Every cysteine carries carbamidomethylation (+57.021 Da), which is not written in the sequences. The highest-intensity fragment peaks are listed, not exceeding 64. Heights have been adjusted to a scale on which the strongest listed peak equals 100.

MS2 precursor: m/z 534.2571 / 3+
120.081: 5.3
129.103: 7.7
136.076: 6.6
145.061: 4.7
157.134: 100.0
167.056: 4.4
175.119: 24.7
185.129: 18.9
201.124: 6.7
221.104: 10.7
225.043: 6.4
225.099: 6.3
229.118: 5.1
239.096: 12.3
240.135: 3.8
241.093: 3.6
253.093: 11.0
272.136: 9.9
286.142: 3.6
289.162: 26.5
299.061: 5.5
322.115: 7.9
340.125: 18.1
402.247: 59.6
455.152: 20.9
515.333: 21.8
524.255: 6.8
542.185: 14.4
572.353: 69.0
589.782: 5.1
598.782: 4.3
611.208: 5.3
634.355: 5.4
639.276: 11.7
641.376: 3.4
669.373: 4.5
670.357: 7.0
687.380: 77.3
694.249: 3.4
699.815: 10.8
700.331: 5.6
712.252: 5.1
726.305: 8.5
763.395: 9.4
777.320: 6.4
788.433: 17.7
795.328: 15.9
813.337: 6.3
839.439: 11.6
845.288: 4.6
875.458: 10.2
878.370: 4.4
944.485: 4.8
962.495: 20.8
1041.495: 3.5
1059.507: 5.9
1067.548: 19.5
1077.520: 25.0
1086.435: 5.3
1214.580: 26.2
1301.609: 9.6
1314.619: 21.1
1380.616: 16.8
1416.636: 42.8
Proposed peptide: AIDSHDSSTN(+0.98)GLINR 0.99
Modifications: deamidation on N10
Calculated monoisotopic mass: 1599.7489 Da
Precursor error: +0.4 ppm
Explained intensity: 76%
Backbone bonds with an ion: 13 of 14
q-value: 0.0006
Protein's organism: Enterobacter cloacae
Measured neutral mass: 1599.749 Da
Order not fixed by the main ion series: A1-I2
What each peak is:
* 157.134 = a2
* 687.380 = y6
* 572.353 = y5
* 402.247 = y3
* 1416.636 = y13
* 289.162 = y2
* 1214.580 = y11
* 1077.520 = y10
* 175.119 = y1
* 515.333 = y4
* 455.152 = int DSHD
* 962.495 = y9
* 185.129 = b2
* 340.125 = int DSH
* 788.433 = y7
* 795.328 = b8-H2O
* 639.276 = b6
* 253.093 = int HD
* 699.815 = y13-H2O(2+)
* 875.458 = y8
* 272.136 = y2-NH3
* 1301.609 = y12
* 726.305 = b7
* 322.115 = int DSH-H2O
* 670.357 = y6-NH3
* 201.124 = int ID-CO
* 813.337 = b8
* 225.099 = int SH
* 1059.507 = y10-H2O
* 1086.435 = b11
* 229.118 = int ID
* 944.485 = y9-H2O
* 598.782 = y11-H2O(2+)
* 286.142 = int N(+0.98)GL

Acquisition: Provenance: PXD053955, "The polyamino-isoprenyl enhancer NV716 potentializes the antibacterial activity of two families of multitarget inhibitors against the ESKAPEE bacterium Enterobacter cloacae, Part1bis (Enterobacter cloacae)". Taxonomy: Enterobacter cloacae. The sample: strain: ATCC 23355; material: cell lysate; extract: streptavidin enrichment of click-labelled proteins. Digestion: trypsin. Data were collected on Q Exactive Plus. Multiply charged fragments may be listed at their singly charged m/z, since the data were charge-deconvoluted.